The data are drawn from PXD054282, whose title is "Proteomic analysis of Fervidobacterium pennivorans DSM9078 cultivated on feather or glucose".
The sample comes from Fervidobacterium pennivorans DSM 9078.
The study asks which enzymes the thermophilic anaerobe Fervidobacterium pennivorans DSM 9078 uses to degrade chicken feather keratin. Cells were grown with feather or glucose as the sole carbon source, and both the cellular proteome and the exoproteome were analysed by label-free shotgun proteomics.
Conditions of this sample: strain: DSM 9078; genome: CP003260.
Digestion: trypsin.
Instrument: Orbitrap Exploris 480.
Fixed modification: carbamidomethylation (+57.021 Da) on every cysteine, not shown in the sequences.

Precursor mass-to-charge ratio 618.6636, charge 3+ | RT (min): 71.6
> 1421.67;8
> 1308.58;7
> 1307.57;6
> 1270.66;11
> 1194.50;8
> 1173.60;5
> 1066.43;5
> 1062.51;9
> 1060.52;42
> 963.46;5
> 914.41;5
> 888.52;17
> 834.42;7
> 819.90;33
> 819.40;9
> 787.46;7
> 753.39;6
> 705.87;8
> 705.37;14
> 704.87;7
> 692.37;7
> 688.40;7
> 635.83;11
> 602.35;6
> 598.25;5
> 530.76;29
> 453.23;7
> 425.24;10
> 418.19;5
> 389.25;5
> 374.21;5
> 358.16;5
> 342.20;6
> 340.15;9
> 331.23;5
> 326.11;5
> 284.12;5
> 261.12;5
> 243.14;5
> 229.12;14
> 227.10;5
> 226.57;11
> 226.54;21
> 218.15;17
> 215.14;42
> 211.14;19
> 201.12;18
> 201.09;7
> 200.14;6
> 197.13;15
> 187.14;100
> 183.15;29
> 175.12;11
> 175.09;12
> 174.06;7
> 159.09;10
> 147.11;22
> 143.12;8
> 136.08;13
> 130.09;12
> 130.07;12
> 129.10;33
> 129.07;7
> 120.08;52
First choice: EIDILPLPEESEDKVK - 99%
Molecular formula: C82H136N18O30 | Calculated mass: 1852.9670 Da | Backbone bonds with an ion: 9 of 15 | Source protein: Hydrogenase, Fe-only (Ferpe_0862, H9UBT3) | Neutral mass: 1852.969 Da | Residues whose order the peaks leave open: E1-D3, S11-V15
Assigned peaks:
> 1421.67;8 = ?
> 1308.58;7 = ?
> 1307.57;6 = ?
> 1270.66;11 = y11
> 1194.50;8 = ?
> 1173.60;5 = y10
> 1066.43;5 = ?
> 1062.51;9 = ?
> 1060.52;42 = y9
> 963.46;5 = y8
> 914.41;5 = ?
> 888.52;17 = ?
> 834.42;7 = y7
> 819.90;33 = ?
> 819.40;9 = ?
> 787.46;7 = ?
> 753.39;6 = ?
> 705.87;8 = ?
> 705.37;14 = y6
> 704.87;7 = ?
> 692.37;7 = y12²⁺
> 688.40;7 = ?
> 635.83;11 = y11²⁺
> 602.35;6 = ?
> 598.25;5 = ?
> 530.76;29 = y9²⁺
> 453.23;7 = b4-H2O
> 425.24;10 = ?
> 418.19;5 = ?
> 389.25;5 = ?
> 374.21;5 = ?
> 358.16;5 = b3
> 342.20;6 = int(IDI)
> 340.15;9 = b3-H2O
> 331.23;5 = ?
> 326.11;5 = ?
> 284.12;5 = ?
> 261.12;5 = ?
> 243.14;5 = ?
> 229.12;14 = ?
> 227.10;5 = ?
> 226.57;11 = ?
> 226.54;21 = ?
> 218.15;17 = ?
> 215.14;42 = a2
> 211.14;19 = ?
> 201.12;18 = ?
> 201.09;7 = ?
> 200.14;6 = ?
> 197.13;15 = ?
> 187.14;100 = ?
> 183.15;29 = ?
> 175.12;11 = ?
> 175.09;12 = ?
> 174.06;7 = ?
> 159.09;10 = ?
> 147.11;22 = y1
> 143.12;8 = ?
> 136.08;13 = ?
> 130.09;12 = y1-NH3
> 130.07;12 = ?
> 129.10;33 = y1-H2O
> 129.07;7 = ?
> 120.08;52 = ?